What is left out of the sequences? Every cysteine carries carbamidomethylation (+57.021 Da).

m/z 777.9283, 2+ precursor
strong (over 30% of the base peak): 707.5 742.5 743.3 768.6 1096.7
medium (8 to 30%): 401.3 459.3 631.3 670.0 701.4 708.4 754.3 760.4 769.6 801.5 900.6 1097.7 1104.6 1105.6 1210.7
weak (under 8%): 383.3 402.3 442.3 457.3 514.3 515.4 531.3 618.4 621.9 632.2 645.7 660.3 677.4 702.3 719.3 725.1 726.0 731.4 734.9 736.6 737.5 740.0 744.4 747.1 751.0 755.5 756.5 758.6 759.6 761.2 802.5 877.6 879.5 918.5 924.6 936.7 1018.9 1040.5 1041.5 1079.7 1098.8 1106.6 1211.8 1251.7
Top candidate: SEKNPVVGIELANGK, 0.99
Modifications: none | Molecular formula: C67H115N19O23 | Monoisotopic mass: 1553.8413 Da | Mass error: +0.5 ppm | Matched intensity: 38% | Backbone bonds with an ion: 6 of 14 | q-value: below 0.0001 | Residues whose order the peaks leave open: S1-E2, P5-V6, G8-I9, E10-K15
Fragment annotation: 401.3 y8++ | 442.3 b4-NH3 | 459.3 b4 | 631.3 y6 | 632.2 y6 isotope | 670.0 y13++ | 737.5 b7-NH3 | 754.3 b7 | 755.5 b7 isotope | 768.6 p-H2O++ | 801.5 y8 | 802.5 y8 isotope | 900.6 y9 | 924.6 b9 | 1079.7 y11-NH3 | 1096.7 y11 | 1097.7 y11 isotope | 1210.7 y12 | 1211.8 y12 isotope

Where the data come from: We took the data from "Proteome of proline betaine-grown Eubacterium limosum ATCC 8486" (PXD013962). The origin of the sample is Eubacterium limosum. Anaerobic cultures harvested at OD600 0.45; cryogrinding, RIPA and urea/thiourea lysis, TCA precipitation, trypsin digestion; 2D LC (high-pH C18, 8 fractions, then low-pH C18) on Orbitrap Fusion with CID/ETD ion-trap MS2. Sample conditions: strain: ATCC 8486; material: cells; medium: defined medium with 50 mM proline betaine; treatment: growth substrate proline betaine. Proteins were cut into peptides with trypsin. Acquisition was done on Orbitrap Fusion. MS2 resolution: low (0.5 m/z tolerance).